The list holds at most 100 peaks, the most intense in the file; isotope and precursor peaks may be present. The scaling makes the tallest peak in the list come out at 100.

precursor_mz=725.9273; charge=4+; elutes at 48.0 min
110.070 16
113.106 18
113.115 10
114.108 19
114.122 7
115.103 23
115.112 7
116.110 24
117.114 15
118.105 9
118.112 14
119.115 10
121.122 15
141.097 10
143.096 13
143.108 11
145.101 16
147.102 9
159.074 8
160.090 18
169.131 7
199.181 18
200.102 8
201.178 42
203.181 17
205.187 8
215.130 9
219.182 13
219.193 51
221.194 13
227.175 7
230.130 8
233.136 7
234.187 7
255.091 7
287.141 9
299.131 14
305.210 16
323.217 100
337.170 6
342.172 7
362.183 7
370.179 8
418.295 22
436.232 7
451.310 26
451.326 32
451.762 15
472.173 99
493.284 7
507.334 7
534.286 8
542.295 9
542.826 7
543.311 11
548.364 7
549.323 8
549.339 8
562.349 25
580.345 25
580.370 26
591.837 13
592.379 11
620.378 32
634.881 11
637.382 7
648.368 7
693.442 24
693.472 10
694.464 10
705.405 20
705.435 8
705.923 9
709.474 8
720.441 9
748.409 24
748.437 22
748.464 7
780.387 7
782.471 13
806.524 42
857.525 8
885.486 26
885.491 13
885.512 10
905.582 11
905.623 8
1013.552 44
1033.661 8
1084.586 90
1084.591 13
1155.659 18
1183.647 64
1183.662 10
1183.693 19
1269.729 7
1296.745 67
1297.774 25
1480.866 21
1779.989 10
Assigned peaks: y1 451.326, y2 580.370, y3 693.442, y4 806.524, y5 905.582, y6 1033.661, b1 418.295, b2 549.339, b3 620.378, b4 748.437, b5 885.491, b6 1013.552, b7 1084.586, b8 1183.662, b9 1296.745, b10++ 705.405, b11 1480.866, y2-H2O 562.349, b7-NH3++ 534.286, b14-NH3 1779.989, a3 592.379, a4 720.441, a8 1155.659, int HQAV 436.232, H immonium 110.070, reporter ion 113.106, reporter ion 113.115, reporter ion 114.108, reporter ion 114.122, reporter ion 115.103, reporter ion 115.112, reporter ion 116.110, reporter ion 117.114, reporter ion 118.105, reporter ion 118.112, reporter ion 119.115, reporter ion 121.122
Best match: [iTRAQ8plex]-IMAQHQAVLLATQSAQVLLEK[iTRAQ8plex], probability 0.99
Calculated monoisotopic mass: 2899.6779 Da
Explained intensity: 43%
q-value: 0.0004
Species: Mus musculus
Precursor neutral mass: 2899.680 Da
Residues whose order the peaks leave open: T12-A15

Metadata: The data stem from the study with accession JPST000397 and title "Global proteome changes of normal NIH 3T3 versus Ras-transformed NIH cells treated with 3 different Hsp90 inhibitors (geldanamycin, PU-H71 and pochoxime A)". The sample analysed here came from Mus musculus. Digestion enzyme: trypsin. MS used: TripleTOF 5600.